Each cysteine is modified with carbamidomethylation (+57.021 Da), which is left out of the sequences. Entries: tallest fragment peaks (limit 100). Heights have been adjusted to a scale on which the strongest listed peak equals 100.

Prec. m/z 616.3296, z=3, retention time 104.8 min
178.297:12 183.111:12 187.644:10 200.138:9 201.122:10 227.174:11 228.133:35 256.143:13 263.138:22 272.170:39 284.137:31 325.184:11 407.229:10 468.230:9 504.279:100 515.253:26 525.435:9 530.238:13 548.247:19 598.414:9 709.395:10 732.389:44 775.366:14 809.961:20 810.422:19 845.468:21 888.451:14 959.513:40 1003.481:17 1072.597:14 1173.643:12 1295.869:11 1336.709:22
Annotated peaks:
407.23,y3 +PYK
504.28,y4 +P
732.39,y6 +DL
845.47,y7 +L
959.51,y8 +N
1072.60,y9 +I
1173.64,y10 +T
1336.71,y11 +Y
810.42,y13^2 +PW
228.13,b3 +GAV
325.18,b4 +P
775.37,b7 +WYT
888.45,b8 +I
200.14,a3
256.14,int(PW-CO)
284.14,int(PW)
548.25,int(PWYT)
Assignment: GAVPWYTINLDLPPYK [99%]
Explained intensity: 64%; Cleavages seen: 10 of 15; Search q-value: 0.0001; From protein: Acid ceramidase (ASAH1, Q13510); Location: 45-60; Organism: Homo sapiens; Order not shown by the fragments: G1-V3, D11-L12, P14-K16

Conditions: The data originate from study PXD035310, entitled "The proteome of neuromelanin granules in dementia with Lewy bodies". organism=Homo sapiens. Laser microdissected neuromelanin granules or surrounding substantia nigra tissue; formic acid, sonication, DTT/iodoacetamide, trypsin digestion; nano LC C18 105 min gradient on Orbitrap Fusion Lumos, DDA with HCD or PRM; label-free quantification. Peptides were generated by digestion with trypsin. MS/MS on Orbitrap Fusion Lumos, fragmentation by HCD.